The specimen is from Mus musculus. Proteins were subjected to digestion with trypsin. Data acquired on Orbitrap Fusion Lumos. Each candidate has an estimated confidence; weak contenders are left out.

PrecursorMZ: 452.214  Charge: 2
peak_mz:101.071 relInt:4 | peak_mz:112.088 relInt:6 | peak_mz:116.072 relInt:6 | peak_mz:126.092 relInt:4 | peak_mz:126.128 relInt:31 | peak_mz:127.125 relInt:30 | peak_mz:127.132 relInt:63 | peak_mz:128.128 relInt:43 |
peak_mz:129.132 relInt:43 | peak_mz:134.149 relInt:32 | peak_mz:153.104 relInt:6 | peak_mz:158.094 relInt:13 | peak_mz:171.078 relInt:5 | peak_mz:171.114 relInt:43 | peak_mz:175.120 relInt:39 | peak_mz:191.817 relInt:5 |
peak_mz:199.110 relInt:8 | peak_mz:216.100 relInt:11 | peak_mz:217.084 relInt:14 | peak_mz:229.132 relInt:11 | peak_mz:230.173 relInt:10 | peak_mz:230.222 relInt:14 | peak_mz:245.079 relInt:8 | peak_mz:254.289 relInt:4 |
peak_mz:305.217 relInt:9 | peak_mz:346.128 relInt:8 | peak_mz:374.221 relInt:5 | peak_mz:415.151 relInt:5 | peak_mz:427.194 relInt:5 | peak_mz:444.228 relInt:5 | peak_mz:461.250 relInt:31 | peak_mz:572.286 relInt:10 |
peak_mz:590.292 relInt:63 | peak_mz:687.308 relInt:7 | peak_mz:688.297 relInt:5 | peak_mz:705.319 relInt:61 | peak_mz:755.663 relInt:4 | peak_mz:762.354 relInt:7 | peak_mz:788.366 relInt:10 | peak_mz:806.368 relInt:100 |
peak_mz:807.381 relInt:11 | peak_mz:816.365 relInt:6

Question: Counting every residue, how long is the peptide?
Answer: 8 residues in total.

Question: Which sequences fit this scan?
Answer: PTDESQAR, probability 0.99

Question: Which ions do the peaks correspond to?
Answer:
y1 175.120
y3 374.221
y4 461.250
y5 590.292
y6 705.319
y7 806.368
b2 199.110
y1-NH3 158.094
y2-NH3 229.132
y5-H2O 572.286
y6-H2O 687.308
y6-NH3 688.297
y7-H2O 788.366
a2 171.114
int(SQ) 216.100
int(TD) 217.084
int(DE) 245.079
int(TDE) 346.128
immonium Q 101.071
immonium R-NH3 112.088